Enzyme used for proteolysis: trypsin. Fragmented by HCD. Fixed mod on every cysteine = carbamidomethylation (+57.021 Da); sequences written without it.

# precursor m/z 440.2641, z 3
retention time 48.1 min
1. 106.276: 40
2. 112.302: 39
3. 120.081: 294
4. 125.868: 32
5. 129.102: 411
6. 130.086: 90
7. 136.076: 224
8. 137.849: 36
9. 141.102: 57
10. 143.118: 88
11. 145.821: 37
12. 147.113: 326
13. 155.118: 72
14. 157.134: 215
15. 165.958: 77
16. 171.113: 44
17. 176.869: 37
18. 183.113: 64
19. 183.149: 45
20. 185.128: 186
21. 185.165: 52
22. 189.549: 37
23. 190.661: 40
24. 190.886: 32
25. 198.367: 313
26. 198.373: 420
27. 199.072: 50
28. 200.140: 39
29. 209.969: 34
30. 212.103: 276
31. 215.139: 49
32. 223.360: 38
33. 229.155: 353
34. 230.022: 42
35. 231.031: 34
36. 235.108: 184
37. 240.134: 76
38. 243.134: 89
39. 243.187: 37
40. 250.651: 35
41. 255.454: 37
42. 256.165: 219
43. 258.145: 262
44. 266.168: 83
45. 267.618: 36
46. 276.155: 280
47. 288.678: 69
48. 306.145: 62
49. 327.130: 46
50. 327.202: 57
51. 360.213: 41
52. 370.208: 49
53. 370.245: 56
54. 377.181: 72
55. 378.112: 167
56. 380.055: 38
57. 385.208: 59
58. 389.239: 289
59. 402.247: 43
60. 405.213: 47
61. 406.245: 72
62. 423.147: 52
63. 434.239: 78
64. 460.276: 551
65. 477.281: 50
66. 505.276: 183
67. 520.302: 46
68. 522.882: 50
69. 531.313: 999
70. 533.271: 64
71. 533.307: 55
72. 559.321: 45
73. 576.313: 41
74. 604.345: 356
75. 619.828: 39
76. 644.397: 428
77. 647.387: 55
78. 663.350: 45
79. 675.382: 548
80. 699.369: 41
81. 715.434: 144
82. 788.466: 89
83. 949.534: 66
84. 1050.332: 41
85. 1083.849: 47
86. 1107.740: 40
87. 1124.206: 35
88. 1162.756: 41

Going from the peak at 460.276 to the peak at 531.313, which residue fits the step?
The interval measures 71.037 and matches alanine (A), residue mass 71.037.

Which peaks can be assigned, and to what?
531.313: y5, 460.276: y4, 675.382: b7, 644.397: y6, 129.102: y1-H2O, 604.345: b6, 147.113: y1, 389.239: y3, 276.155: y2, 258.145: y2-H2O, 136.076: imm Y, 256.165: internal AAL, 157.134: internal AL-CO, 185.128: internal AL, 235.108: internal AY, 715.434: y7, 130.086: y1-NH3, 243.134: internal LE, 788.466: b8, 143.118: a2, 434.239: internal AKAY, 377.181: internal AYAA, 949.534: y9, 306.145: internal AYA, 385.208: internal AALE, 141.102: b3-H2O²⁺, 327.202: internal AALA, 370.245: b4, 533.307: b5, 647.387: a7, 215.139: internal LE-CO, 171.113: b2, 200.140: internal AK

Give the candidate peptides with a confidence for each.
VAKAYAALAALEK
Estimated confidence: 99%
Runners-up: none in contention

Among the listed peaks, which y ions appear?
y1, y2, y3, y4, y5, y6, y7 and y9.

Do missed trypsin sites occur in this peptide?
1 (after K3).